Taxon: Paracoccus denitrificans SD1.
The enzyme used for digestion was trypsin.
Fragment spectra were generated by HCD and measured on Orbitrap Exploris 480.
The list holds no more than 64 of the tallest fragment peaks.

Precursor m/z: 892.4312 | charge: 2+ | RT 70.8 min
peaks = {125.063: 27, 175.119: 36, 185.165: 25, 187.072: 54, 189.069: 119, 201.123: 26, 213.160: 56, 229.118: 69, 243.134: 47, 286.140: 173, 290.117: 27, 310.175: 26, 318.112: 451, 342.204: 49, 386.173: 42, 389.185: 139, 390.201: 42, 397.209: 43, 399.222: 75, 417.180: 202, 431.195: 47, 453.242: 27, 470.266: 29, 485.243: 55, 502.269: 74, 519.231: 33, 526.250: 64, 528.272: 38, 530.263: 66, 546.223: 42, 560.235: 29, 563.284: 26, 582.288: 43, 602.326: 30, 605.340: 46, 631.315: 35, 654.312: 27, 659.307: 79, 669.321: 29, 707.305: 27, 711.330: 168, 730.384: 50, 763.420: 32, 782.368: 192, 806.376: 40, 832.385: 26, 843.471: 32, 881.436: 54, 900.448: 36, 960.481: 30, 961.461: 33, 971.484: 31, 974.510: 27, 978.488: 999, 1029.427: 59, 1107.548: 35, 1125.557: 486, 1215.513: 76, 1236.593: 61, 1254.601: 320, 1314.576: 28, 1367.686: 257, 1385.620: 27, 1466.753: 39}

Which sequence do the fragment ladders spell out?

Precursor at m/z 892.4312 and 2+, hence neutral mass 1782.848 Da.

From the C-terminus, the y series, with water plus one proton (19.018) as its origin:
y2 310.175: +291.157 = a gap that could be K + Y
y3 397.209: +87.034 = S
y4 526.250: +129.041 = E
y5 654.312: +128.062 = Q
y6 711.330: +57.018 = G
y7 782.368: +71.038 = A
y8 881.436: +99.068 = V
y9 978.488: +97.052 = P
y10 1125.557: +147.069 = F
y11 1254.601: +129.044 = E
y12 1367.686: +113.085 = L/I
y13 1466.753: +99.067 = V
From the last y ion up to MH+: 317.10 = a gap that could be M + W

b series read N-terminus first; origin at a proton (1.007):
b2 189.069: +188.062 = a gap that could be G + M, or S + T
b3 318.112: +129.043 = E
b4 417.180: +99.068 = V
b5 530.263: +113.083 = L/I
b6 659.307: +129.044 = E
b7 806.376: +147.069 = F

What the steps support is [gap 188.062]EVLEFPVAGQES[gap 291.157]; they leave the rest open. Each L may be isoleucine.

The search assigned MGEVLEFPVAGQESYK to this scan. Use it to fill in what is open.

Gap 188.062 -> MG (188.062)
Gap 291.157 -> YK (291.158)
Whole peptide: calculated 1782.850 Da, measured 1782.848.

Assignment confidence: confident
Marked peaks: int(VL-CO) (185.165); int(GE) (187.072); b(2)+ (189.069); int(EV-CO) (201.123); int(VL) (213.160); int(EV) (229.118); int(LE) (243.134); int(GEV) (286.140); a(3)+ (290.117); y(2)+ (310.175); b(3)+ (318.112); int(EVL) (342.204); a(4)+ (389.185); int(LEF) (390.201); y(3)+ (397.209); int(GEVL) (399.222); b(4)+ (417.180); int(PVAGQ) (453.242); a(5)+ (502.269); y(4)+ (526.250); b(5)+ (530.263); y(10)++ (563.284); int(PVAGQE) (582.288); a(6)+ (631.315); y(5)+ (654.312); b(6)+ (659.307); y(6)+ (711.330); y(7)+ (782.368); b(7)+ (806.376); y(8)+ (881.436); y(9)-H2O+ (960.481); y(9)-NH3+ (961.461); y(9)+ (978.488); y(10)-H2O+ (1107.548); y(10)+ (1125.557); y(11)-H2O+ (1236.593); y(11)+ (1254.601); y(12)+ (1367.686); y(13)+ (1466.753)
Another precursor seems to contribute: FLIHQPSGGIGGTSTDMMIQAEQVR (3+), giving y(1)+ (175.119); y(5)+ (602.326); y(6)+ (730.384); y(7)+ (843.471); y(8)+ (974.510)